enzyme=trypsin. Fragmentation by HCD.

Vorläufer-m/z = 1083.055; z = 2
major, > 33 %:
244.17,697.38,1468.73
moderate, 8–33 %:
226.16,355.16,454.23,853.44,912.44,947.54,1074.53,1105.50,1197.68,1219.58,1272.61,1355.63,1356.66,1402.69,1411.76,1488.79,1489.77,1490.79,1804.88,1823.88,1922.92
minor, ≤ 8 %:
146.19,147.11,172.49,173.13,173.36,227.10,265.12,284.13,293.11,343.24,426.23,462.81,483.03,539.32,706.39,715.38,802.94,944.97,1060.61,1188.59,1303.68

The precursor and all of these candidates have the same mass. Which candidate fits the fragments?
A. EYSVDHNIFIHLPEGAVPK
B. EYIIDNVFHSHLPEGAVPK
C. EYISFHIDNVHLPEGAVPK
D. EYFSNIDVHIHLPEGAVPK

Option D, EYFSNIDVHIHLPEGAVPK.

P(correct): 99%
Fragment assignments: y1 at 147.11, y2 at 244.17, y3 at 343.24, y7 at 697.38, y9 at 947.54, y10 at 1060.61, y11 at 1197.68, y13 at 1411.76, y13++ at 706.39, b2 at 293.11, b9 at 1105.50, b11 at 1355.63, b12 at 1468.73, y2-H2O at 226.16, b16-H2O at 1804.88, a2 at 265.12, prec-NH3++ at 1074.53, PE internal at 227.10, PEG internal at 284.13, PEGA internal at 355.16, PEGAV internal at 454.23